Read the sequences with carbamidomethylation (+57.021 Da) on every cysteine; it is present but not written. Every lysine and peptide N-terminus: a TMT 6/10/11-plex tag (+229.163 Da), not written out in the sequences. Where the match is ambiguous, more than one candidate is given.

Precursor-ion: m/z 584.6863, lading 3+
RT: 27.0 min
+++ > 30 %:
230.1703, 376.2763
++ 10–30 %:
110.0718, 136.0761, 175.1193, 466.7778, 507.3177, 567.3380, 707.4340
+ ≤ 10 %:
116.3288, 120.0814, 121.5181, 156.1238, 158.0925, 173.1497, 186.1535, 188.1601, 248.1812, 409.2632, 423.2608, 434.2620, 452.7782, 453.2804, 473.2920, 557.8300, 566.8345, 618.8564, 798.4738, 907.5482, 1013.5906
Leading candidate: KEESISLMK
Confidence: secure, 99%
Modifications: only the fixed ones; Monoisotopic mass: 1751.0471 Da; Backbone bonds with an ion: 6 of 8; Protein match: Structural maintenance of chromosomes protein (smc3, Q803N2); Protein positions: 172-180; Protein's organism: Danio rerio
Peak identities:
intact tag 230.1703
y1 376.2763
b3 2+ 423.2608
b4 2+ 466.7778
y2 507.3177
b6-H2O 2+ 557.8300
b6 2+ 566.8345
y4 707.4340
y6 907.5482

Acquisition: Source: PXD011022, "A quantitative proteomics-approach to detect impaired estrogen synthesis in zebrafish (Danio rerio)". Sample origin: Danio rerio. Sample conditions: material: testis; time: 21 days exposure. For digestion, trypsin was used. Source instrument: Q Exactive.